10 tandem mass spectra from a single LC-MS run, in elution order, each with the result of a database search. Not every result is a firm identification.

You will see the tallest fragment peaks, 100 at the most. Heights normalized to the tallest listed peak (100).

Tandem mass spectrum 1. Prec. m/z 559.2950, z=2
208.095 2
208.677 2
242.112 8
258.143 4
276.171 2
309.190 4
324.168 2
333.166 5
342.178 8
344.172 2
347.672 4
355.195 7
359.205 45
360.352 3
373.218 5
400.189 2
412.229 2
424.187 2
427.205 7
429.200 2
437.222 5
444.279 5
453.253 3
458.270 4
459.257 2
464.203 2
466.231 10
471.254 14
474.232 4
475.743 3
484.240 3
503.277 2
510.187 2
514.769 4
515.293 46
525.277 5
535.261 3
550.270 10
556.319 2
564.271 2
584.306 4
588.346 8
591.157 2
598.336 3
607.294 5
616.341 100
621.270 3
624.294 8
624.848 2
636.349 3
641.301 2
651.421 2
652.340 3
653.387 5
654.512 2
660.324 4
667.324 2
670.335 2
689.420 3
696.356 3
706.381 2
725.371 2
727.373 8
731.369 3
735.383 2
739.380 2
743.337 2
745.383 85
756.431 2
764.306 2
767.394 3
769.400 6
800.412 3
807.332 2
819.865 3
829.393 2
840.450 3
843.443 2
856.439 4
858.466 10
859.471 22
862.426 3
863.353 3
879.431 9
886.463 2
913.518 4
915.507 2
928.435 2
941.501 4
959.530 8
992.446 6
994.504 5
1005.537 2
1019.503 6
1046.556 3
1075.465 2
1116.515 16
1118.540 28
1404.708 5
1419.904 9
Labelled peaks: none
Shortlist: unidentified

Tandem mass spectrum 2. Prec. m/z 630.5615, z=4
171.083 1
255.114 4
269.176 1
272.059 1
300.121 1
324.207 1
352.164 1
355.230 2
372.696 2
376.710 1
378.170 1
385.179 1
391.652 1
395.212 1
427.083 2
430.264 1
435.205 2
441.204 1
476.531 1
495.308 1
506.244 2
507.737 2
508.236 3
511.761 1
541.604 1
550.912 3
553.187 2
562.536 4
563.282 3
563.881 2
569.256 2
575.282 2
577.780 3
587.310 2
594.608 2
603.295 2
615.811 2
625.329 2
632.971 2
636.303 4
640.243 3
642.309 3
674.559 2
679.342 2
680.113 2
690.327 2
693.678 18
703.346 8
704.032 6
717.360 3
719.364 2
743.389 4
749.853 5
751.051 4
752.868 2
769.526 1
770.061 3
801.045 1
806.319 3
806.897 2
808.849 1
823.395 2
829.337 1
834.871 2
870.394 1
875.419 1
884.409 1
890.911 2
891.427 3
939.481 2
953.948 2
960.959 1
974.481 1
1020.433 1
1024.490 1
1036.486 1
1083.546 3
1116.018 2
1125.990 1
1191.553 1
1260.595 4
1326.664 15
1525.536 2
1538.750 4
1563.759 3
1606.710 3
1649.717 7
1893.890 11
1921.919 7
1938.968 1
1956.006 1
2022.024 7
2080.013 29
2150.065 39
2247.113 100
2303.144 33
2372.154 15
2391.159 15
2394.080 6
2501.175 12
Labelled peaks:
- y23, 2247.113
- y22, 2150.065
- y21+++, 693.678
- y25, 2391.159
- y13, 1326.664
- y20, 2022.024
- y15++, 749.853
- y7, 743.389
- y22+++, 717.360
- b25-NH3++, 1116.018
- b5-H2O, 352.164
- int P(ox)GE, 300.121
- y18-NH3++, 875.419
- b6, 441.204
- y10-H2O, 1024.490
Shortlist: {"GASGPAGVRGPNGDAGRP(ox)GEP(ox)GLMGPR": 0.25, "GASGPAGVRGPNGDAGRP(ox)GEPGLM(ox)GPR": 0.05}

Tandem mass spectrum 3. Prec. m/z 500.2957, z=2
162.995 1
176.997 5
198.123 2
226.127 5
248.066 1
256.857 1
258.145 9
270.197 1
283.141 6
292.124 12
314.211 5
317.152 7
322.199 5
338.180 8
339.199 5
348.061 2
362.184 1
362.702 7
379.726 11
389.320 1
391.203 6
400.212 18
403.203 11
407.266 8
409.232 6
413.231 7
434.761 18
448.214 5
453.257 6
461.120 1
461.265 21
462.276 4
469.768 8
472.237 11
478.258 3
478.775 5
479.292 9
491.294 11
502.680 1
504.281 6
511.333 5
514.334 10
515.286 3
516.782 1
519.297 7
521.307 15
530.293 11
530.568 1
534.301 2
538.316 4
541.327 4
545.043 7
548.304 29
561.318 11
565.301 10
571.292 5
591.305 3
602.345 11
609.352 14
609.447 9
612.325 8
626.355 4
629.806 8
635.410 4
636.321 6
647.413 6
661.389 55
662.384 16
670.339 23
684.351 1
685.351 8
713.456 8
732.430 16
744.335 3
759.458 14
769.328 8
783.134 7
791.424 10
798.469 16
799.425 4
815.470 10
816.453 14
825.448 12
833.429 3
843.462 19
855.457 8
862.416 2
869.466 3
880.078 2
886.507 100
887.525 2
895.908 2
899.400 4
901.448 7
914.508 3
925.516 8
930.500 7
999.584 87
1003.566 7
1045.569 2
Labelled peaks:
- y9, 886.507
- parent, 999.584
- y6, 661.389
- y5, 548.304
- y4, 461.265
- y7, 732.430
- b6-H2O, 521.307
- y5-H2O, 530.293
- parent-H2O++, 491.294
- y8, 815.470
- b4, 339.199
- y9-NH3, 869.466
Shortlist: {"LAT(-h2o)ALSLSNK": 0.90}
Calculated monoisotopic mass: 998.5760 Da | Intensity explained: 38% | Bonds covered: 6 of 9 | From protein: Apolipoprotein B-100 (APOB, P04114) | Order not shown by the fragments: L7-K10

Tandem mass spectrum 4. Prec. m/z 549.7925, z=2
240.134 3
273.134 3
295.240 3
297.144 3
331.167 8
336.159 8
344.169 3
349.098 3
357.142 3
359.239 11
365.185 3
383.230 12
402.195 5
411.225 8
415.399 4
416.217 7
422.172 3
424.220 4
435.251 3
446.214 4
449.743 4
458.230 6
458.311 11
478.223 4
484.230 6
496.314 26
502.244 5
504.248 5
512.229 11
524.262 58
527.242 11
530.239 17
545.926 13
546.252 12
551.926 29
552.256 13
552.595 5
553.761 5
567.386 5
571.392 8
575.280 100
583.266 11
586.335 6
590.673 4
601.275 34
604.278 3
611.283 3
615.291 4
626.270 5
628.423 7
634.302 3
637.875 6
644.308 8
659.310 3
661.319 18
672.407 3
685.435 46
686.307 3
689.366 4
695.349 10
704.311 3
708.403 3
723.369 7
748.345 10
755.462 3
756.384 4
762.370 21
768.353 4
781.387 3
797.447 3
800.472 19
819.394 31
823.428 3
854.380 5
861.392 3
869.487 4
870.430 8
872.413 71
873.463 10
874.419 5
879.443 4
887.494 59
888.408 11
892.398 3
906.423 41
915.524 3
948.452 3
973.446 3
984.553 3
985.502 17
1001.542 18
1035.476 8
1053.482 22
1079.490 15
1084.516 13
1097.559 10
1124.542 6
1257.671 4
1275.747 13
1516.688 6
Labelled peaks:
- y5, 575.280
- y8, 872.413
- y9, 985.502
- a4, 383.230
- b4, 411.225
- y4, 478.223
- b8, 823.428
- b7, 708.403
Shortlist: {"LLD(-h2o)SLPSDTR": 0.50, "LLDS(-h2o)LPSDTR": 0.35}
From protein: Plasma protease C1 inhibitor (SERPING1, P05155)

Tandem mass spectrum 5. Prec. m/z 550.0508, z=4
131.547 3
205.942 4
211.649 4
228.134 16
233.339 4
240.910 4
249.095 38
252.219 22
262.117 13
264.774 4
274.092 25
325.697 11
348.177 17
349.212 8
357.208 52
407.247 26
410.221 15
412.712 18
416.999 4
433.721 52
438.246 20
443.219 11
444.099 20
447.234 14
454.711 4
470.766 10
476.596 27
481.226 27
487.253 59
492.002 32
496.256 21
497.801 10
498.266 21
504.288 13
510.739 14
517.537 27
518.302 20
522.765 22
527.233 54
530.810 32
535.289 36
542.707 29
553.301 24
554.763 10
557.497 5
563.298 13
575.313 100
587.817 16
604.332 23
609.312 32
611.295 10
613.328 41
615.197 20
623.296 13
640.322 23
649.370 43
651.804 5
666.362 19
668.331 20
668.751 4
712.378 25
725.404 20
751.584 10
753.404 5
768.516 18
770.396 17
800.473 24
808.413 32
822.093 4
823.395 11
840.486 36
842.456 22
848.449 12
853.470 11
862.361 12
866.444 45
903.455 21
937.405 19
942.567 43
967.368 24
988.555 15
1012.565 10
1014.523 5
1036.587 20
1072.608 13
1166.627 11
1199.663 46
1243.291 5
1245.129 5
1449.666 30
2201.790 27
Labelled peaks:
- y5, 575.313
- b8-H2O++, 487.253
- b4, 527.233
- y8++, 433.721
- y8, 866.444
- y6, 712.378
- b5, 640.322
- b8++, 496.256
- a6, 725.404
- b11++, 666.362
- y6-NH3++, 348.177
- b2, 262.117
- b5-NH3, 623.296
- b6, 753.404
Shortlist: {"(cam)-GFQHLLHTLNLPGHGLETR": 0.25, "GFQH(cam)LLHTLNLPGHGLETR": 0.05}

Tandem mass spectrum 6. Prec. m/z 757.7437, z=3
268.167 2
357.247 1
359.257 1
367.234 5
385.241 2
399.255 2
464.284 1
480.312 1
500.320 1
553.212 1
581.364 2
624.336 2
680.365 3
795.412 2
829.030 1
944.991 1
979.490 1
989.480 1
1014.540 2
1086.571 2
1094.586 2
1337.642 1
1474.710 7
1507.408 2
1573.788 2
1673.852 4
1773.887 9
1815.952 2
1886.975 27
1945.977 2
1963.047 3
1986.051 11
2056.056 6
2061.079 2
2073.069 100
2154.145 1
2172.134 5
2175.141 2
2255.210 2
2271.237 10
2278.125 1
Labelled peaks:
- y17, 2073.069
- y15, 1886.975
- y16, 1986.051
- y14, 1773.887
- y11, 1474.710
- y17-NH3, 2056.056
- y18, 2172.134
- b4-H2O, 367.234
- b16-NH3, 1815.952
- y12, 1573.788
- y6, 795.412
- b6-H2O, 581.364
- y4, 624.336
- b3-H2O, 268.167
- y18++, 1086.571
- b4, 385.241
- y18-H2O, 2154.145
- y10, 1337.642
- a4, 357.247
- b5-H2O, 480.312
Shortlist: {"VVSVLTVVHQDWLNGK(cam)EYK": 0.35, "VVSVLTVVHQDWLNGKE(cam)YK": 0.25, "VVSVLTVVHQD(cam)WLNGKEYK": 0.05}

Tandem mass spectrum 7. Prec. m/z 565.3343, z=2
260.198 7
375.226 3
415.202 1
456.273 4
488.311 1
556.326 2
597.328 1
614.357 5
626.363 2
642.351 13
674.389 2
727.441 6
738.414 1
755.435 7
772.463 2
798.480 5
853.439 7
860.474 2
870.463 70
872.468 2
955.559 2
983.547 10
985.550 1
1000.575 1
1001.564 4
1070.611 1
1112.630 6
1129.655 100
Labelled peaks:
- parent, 1129.655
- b6, 870.463
- b4, 642.351
- b7, 983.547
- y2, 260.198
- b5, 755.435
- b6-NH3, 853.439
- a5, 727.441
- a4, 614.357
- b3, 456.273
- y3, 375.226
- y5, 674.389
- a7, 955.559
- parent-H2O++, 556.326
- y6, 860.474
- y4, 488.311
- int WLD, 415.202
- b5-NH3, 738.414
Shortlist: {"RLWWLDLK": 0.90}
Calculated monoisotopic mass: 1128.6444 Da | Intensity explained: 90% | Bonds covered: 6 of 7 | Order not shown by the fragments: R1-L2

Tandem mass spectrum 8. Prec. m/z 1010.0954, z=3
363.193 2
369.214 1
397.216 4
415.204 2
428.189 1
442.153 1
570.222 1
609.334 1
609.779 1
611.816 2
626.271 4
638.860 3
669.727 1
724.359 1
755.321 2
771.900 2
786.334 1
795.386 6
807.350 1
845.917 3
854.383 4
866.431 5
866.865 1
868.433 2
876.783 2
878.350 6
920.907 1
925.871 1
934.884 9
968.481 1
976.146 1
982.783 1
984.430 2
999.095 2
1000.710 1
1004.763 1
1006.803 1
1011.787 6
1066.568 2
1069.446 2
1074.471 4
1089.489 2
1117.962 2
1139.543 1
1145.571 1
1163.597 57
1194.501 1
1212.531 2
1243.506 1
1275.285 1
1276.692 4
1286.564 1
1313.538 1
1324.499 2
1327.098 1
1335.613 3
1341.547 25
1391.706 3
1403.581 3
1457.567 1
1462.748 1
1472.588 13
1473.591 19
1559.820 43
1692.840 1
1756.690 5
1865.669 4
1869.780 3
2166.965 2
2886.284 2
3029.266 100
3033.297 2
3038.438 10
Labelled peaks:
- y11, 1163.597
- y15, 1559.820
- y7, 795.386
- y8, 866.431
- y12, 1276.692
- b16, 1865.669
- y13, 1391.706
- y15-NH3++, 771.900
- y3, 363.193
- y10, 1066.568
- int PSLA, 369.214
- y11-H2O, 1145.571
- y6, 724.359
- y5, 609.334
- y14, 1462.748
Shortlist: {"SHC(cam)IAEVENDEM(ox)PADLPSLAADFVESK with a calcium ion in place of two protons (+37.947 Da) (unlocalised)": 0.20, "SH(ox)C(cam)IAEVENDEMPADLPSLAADFVESK with a calcium ion in place of two protons (+37.947 Da); the site is not settled": 0.15}

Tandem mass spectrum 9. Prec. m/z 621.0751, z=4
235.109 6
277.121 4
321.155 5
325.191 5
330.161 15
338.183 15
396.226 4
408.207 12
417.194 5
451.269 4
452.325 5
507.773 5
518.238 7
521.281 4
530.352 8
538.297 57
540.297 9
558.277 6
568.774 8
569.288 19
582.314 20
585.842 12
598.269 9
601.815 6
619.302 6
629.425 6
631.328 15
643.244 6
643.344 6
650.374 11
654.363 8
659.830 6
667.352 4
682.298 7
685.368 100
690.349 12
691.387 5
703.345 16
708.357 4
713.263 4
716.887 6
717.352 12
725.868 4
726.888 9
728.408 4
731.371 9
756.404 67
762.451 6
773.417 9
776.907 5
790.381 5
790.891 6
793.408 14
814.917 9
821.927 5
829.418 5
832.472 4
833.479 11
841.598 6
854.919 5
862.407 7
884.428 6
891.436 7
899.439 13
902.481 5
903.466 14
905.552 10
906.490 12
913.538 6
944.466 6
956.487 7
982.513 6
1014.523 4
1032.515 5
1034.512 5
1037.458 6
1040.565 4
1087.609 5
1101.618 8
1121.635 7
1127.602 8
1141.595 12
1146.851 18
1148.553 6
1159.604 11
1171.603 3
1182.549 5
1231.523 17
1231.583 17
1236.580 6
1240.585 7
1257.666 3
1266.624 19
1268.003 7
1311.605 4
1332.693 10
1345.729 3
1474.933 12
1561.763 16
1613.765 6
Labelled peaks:
- y5, 685.368
- y6, 756.404
- y4, 538.297
- b14-NH3, 1561.763
- y2, 338.183
- y7, 903.466
- b5, 598.269
- y8, 1032.515
- b15-NH3++, 854.919
- y2-NH3, 321.155
- y3, 451.269
- y4-NH3, 521.281
- int PNLA, 396.226
- y5-H2O, 667.352
Shortlist: {"DHPTFNKITPNLAEFAFSLYR": 0.90}
Calculated monoisotopic mass: 2480.2488 Da | Intensity explained: 31% | Bonds covered: 8 of 20 | From protein: Alpha-1-antitrypsin (SERPINA1, P01009) | Order not shown by the fragments: D1-F5, N6-A13, Y20-R21

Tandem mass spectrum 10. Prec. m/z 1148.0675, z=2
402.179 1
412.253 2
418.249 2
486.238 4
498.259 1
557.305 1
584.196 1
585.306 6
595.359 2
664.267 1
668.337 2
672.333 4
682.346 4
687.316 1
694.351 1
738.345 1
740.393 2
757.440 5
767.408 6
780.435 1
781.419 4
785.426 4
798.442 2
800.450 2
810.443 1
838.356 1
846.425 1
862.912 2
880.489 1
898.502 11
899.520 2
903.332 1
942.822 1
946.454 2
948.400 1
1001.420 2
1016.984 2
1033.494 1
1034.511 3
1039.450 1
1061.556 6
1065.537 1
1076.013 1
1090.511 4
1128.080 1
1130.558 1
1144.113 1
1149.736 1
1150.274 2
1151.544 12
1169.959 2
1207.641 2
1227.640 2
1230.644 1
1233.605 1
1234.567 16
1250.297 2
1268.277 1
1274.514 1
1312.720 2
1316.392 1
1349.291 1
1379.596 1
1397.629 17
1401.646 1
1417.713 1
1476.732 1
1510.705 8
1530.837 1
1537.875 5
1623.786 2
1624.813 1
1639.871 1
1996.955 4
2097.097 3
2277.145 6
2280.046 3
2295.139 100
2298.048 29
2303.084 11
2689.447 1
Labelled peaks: none
Shortlist: not identified

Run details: The sample is from Homo sapiens. The proteins were cleaved with trypsin. Instrument | maXis.